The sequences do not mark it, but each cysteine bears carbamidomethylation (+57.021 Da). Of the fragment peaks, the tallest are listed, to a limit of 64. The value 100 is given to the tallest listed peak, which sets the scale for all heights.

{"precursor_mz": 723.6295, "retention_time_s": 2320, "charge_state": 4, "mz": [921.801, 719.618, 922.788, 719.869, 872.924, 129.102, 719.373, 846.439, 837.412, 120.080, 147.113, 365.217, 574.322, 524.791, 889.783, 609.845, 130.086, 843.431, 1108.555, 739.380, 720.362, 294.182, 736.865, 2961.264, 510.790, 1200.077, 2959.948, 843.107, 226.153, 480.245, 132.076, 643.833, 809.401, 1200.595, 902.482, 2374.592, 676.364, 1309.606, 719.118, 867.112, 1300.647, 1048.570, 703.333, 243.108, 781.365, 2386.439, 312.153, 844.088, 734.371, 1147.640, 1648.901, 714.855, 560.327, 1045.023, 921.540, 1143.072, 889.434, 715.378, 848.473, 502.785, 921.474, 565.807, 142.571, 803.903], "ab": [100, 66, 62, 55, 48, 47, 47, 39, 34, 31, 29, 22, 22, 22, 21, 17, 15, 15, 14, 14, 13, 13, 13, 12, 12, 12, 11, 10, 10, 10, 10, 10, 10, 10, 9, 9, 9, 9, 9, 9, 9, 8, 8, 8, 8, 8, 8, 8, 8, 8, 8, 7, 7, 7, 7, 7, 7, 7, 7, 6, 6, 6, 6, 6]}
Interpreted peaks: 147.113 is y(1), 294.182 is y(2), 365.217 is y(3), 480.245 is y(4), 676.364 is y(6), 643.833 is y(11)^2+, 736.865 is y(13)^2+, 837.412 is y(16)^2+, 872.924 is y(17)^2+, 846.439 is y(24)^3+, 921.801 is y(26)^3+, 226.153 is b(2), 1048.570 is b(9), 524.791 is b(9)^2+, 1147.640 is b(10), 574.322 is b(10)^2+, 609.845 is b(11)^2+, 1108.555 is b(21)^2+, 739.380 is b(21)^3+, 843.107 is b(24)^3+, 129.102 is y(1)-H2O, 130.086 is y(1)-NH3, 565.807 is b(10)-NH3^2+, 719.118 is precursor-H2O^4+, 719.373 is precursor-NH3^4+, 312.153 is PVD internal, 120.080 is F immonium, 719.618 is precursor-NH3^4+ 13C, 719.869 is precursor-NH3^4+ 13C2
Leading candidate: KPEPRPETIVAGGSGEDRIPEPVDAFK
Estimated confidence: almost certain
Not ruled out: none in contention
Mods: none
Calculated monoisotopic mass: 2890.4825 Da
Error: +2.2 ppm
Share of listed intensity explained: 67%
Cleavages seen: 13 of 26
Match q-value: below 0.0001
Source protein: Microtubule-associated protein futsch (maph-1.3, Q18494)
Location: 467-493
Taxon: Caenorhabditis elegans
Precursor neutral mass: 2890.489 Da
Order not shown by the fragments: P4-I9, G12-S14, G15-E16, D17-E21, P22-V23

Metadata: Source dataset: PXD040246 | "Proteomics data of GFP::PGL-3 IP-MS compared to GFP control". Biological source: Caenorhabditis elegans. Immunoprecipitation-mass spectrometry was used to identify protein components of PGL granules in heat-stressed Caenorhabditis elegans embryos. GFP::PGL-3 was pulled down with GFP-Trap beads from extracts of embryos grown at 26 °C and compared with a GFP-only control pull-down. The sample: material: embryos; treatment: heat stress (26 °C); extract: GFP-Trap immunoprecipitation. The digestion used trypsin. Mass spectrometer: Orbitrap Exploris 480. Fragmentation method: HCD.